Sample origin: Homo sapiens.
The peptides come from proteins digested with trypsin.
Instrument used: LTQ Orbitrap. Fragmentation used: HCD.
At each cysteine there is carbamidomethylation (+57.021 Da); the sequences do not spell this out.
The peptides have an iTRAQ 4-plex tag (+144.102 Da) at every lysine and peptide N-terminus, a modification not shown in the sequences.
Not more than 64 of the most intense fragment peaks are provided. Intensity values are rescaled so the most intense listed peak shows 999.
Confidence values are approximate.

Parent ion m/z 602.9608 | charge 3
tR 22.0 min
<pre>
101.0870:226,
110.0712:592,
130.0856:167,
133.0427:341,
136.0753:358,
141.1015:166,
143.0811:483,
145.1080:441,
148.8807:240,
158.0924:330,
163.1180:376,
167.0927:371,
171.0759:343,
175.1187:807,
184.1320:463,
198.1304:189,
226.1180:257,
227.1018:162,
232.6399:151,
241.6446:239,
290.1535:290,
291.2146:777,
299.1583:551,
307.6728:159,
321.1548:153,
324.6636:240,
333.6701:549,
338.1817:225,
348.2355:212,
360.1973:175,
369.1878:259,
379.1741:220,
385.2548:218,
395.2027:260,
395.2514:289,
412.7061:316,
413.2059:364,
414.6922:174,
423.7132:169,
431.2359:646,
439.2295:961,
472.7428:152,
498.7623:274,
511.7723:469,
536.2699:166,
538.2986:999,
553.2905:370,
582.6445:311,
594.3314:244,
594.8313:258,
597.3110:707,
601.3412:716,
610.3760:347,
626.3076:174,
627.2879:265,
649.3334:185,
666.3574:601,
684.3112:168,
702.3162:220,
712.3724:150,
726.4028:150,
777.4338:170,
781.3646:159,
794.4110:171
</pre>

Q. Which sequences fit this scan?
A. IHSDCAANQQVTYR (confident)

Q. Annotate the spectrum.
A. 175.1187 is y1 +R, 338.1817 is y2 +Y, 439.2295 is y3 +T, 538.2986 is y4 +V, 666.3574 is y5 +Q, 794.4110 is y6 +Q, 395.2514 is b2 +IH, 198.1304 is b2++, 241.6446 is b3++ +S, 597.3110 is b4 +D, 299.1583 is b4++, 379.1741 is b5++ +C, 414.6922 is b6++ +A, 158.0924 is y1-NH3, 321.1548 is y2-NH3, 649.3334 is y5-NH3, 232.6399 is b3-H2O++, 290.1535 is b4-H2O++, 110.0712 is immonium H, 133.0427 is immonium C(cam), 136.0753 is immonium Y, 145.1080 is whole tag

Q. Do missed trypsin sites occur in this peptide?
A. Zero missed sites.